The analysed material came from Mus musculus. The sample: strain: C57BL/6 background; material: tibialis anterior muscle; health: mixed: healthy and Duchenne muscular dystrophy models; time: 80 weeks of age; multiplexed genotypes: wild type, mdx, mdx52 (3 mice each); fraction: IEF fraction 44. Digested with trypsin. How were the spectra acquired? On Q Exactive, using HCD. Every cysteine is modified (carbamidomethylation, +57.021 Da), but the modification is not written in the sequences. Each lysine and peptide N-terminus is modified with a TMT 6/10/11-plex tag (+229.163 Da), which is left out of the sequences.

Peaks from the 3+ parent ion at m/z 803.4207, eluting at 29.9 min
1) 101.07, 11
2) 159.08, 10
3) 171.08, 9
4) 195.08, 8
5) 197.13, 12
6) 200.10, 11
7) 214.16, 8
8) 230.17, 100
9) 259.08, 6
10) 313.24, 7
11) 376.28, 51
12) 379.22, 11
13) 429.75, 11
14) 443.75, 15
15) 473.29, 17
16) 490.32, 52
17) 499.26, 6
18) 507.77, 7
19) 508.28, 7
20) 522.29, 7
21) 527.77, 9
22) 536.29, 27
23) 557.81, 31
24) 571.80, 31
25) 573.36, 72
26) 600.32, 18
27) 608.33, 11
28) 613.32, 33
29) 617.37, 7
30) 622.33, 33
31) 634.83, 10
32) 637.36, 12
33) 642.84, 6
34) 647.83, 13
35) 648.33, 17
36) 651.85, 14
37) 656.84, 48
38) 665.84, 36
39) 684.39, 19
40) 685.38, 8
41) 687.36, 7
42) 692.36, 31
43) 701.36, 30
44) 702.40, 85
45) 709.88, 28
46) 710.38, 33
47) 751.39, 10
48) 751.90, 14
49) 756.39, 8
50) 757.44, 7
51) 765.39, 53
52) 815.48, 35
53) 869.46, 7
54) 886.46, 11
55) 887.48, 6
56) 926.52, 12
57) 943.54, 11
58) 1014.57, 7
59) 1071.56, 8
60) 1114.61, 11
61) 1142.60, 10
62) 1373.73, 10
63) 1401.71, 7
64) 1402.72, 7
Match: ERLEEAGGATSAQIEM[+15.9949]NK, 0.99
Molecular formula: C94[13C]8H172N26[15N]2O36S
Share of listed intensity explained: 73%
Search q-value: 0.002
Neutral mass: 2407.240 Da
Peptide ends: one end was not made by the enzyme
Order taken from the database: E1-E4, A6-G7, I14-E15
Fragment assignments:
m/z 376.28: y1+ +K
m/z 490.32: y2+ +N
m/z 637.36: y3+ +M[+15.9949]
m/z 757.44: b4+
m/z 379.22: b4++
m/z 443.75: b5++ +E
m/z 507.77: b7++ +AG
m/z 1071.56: b8+ +G
m/z 536.29: b8++
m/z 1142.60: b9+ +A
m/z 571.80: b9++
m/z 622.33: b10++ +T
m/z 665.84: b11++ +S
m/z 1401.71: b12+ +A
m/z 701.36: b12++
m/z 765.39: b13++ +Q
m/z 886.46: b15++ +IE
m/z 473.29: y2-NH3+
m/z 573.36: y3-CH4SO+
m/z 702.40: y4-CH4SO+
m/z 815.48: y5-CH4SO+
m/z 943.54: y6-CH4SO+
m/z 869.46: b5-NH3+
m/z 499.26: b7-NH3++
m/z 527.77: b8-NH3++
m/z 613.32: b10-H2O++
m/z 656.84: b11-H2O++
m/z 692.36: b12-H2O++
m/z 756.39: b13-H2O++
m/z 1114.61: a9+
m/z 1373.73: a12+
m/z 159.08: internal SA
m/z 200.10: internal AQ
m/z 101.07: Imm-Q
m/z 230.17: intact tag
m/z 508.28: b7++ iso1
m/z 1402.72: b12+ iso1